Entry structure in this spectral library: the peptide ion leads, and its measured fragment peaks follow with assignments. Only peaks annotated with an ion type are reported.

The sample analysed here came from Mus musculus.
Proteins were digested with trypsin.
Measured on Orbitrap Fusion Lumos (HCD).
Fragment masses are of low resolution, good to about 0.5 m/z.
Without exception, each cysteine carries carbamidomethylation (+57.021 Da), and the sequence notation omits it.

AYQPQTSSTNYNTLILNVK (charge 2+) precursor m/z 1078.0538
129.09 (rel. 15) <y1-H2O>
136.09 (rel. 25) <imm(Y)>
147.12 (rel. 41) <y1>
207.10 (rel. 54) <a2>
228.14 (rel. 13) <y2-H2O>
235.08 (rel. 43) <b2>
246.18 (rel. 21) <y2>
343.13 (rel. 14) <y3-NH3>
360.17 (rel. 43) <y3>
363.05 (rel. 36) <b3>
456.37 (rel. 13) <y4-NH3>
460.36 (rel. 12) <b4>
473.24 (rel. 80) <y4>
474.27 (rel. 13) <y4 iso1>
586.27 (rel. 36) <y5>
587.25 (rel. 11) <y5 iso1>
588.18 (rel. 12) <b5>
671.07 (rel. 12) <b6-H2O>
699.24 (rel. 14) <y6>
758.20 (rel. 15) <b7-H2O>
800.38 (rel. 18) <y7>
888.22 (rel. 44) <y16-H2O^2>
897.25 (rel. 100) <y16^2>
914.59 (rel. 24) <y8>
915.56 (rel. 15) <y8 iso1>
Estimated probability: 0.99

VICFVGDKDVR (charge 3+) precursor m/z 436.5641
120.12 (rel. 31) <imm(F)>
175.18 (rel. 26) <y1>
185.12 (rel. 96) <a2>
213.14 (rel. 18) <b2>
274.13 (rel. 100) <y2>
345.11 (rel. 14) <y6^2 or a3>
394.77 (rel. 18) <y7^2>
468.41 (rel. 17) <y8^2>
517.28 (rel. 22) <y4>
548.37 (rel. 54) <y9^2>
604.83 (rel. 18) <y10^2>
689.28 (rel. 53) <y6>
690.29 (rel. 19) <y6 iso1>
788.39 (rel. 49) <y7>
789.37 (rel. 18) <y7 iso1>
935.42 (rel. 19) <y8>
936.48 (rel. 12) <y8 iso1>
Estimated probability: 0.99